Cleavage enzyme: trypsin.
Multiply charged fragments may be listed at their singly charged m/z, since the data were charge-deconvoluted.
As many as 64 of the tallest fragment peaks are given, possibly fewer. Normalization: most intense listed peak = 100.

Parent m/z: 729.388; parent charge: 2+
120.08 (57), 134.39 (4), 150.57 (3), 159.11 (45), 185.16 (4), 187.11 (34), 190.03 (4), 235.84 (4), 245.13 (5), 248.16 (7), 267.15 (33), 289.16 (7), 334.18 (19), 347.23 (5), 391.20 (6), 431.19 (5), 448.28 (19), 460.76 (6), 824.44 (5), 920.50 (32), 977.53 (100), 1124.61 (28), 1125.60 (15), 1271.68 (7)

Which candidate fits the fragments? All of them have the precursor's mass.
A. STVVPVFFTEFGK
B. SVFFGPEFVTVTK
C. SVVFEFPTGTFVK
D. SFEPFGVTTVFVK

(B)
How many b and y ions match? 0 for A, 10 for B, 2 for C and 0 for D.

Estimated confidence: 99%
Ions assigned:
m/z 248.16: y2
m/z 347.23: y3
m/z 448.28: y4
m/z 920.50: y8
m/z 460.76: y8 2+
m/z 977.53: y9
m/z 1124.61: y10
m/z 1271.68: y11
m/z 187.11: b2
m/z 334.18: b3
m/z 159.11: a2
m/z 431.19: internal-FGPE
m/z 120.08: immonium F